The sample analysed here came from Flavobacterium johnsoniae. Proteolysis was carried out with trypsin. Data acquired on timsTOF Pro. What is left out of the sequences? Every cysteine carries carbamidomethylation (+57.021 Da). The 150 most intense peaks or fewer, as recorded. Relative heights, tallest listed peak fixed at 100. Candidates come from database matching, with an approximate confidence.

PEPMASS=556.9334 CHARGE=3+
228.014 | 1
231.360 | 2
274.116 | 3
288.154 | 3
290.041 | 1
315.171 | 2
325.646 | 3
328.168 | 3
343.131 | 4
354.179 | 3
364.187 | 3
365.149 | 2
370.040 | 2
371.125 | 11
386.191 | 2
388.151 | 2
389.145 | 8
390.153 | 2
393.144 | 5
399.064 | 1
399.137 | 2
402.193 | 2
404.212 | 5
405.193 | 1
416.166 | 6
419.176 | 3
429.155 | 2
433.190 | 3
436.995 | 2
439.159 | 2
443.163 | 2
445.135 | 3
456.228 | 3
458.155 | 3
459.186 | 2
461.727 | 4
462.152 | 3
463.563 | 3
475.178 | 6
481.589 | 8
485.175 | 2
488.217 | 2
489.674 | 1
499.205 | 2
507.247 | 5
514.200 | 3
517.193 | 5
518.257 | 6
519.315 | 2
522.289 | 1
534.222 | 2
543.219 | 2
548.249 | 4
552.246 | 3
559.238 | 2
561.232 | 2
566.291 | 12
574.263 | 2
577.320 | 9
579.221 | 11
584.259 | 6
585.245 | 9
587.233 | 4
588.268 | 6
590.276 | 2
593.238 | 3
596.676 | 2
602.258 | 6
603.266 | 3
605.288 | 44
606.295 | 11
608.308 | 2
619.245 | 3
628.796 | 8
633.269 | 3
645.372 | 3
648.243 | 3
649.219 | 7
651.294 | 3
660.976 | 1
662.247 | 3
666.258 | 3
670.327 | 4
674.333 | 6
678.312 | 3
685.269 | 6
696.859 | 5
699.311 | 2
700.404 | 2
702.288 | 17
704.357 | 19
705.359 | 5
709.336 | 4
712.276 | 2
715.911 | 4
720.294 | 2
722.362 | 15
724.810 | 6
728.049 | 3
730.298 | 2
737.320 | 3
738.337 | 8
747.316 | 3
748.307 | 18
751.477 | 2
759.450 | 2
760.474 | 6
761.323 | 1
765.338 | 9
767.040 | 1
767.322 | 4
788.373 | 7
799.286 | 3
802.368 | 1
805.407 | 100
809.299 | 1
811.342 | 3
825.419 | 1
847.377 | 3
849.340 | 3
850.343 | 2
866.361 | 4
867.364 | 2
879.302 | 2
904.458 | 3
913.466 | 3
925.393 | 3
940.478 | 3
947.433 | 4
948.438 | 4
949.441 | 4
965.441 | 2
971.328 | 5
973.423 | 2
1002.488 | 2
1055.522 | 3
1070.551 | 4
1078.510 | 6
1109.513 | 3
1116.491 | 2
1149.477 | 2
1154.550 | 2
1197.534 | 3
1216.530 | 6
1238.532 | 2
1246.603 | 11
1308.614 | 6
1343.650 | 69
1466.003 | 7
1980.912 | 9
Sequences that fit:
1. VSWDNYVTVSNADAK | 99%
Mods: none; Mass error: -0.4 ppm; Share of listed intensity explained: 32%; Bond coverage: 7 of 14; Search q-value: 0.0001; Precursor neutral mass: 1667.778 Da
Matched peaks:
m/z 288.154: int. TVS
m/z 315.171: y3-H2O
m/z 364.187: int. YVT
m/z 389.145: int. SWD
m/z 404.212: y4
m/z 488.217: b4
m/z 518.257: y5
m/z 574.263: a5
m/z 579.221: int. WDNY
m/z 588.268: y6-NH3
m/z 602.258: b5
m/z 603.266: b5 13C
m/z 605.288: y6
m/z 606.295: y6 13C
m/z 704.357: y7
m/z 705.359: y7 13C
m/z 747.316: b6-H2O
m/z 788.373: y8-NH3
m/z 805.407: y8
m/z 947.433: b8-H2O
m/z 948.438: b8-H2O 13C
m/z 949.441: b8-H2O 13C2
m/z 965.441: b8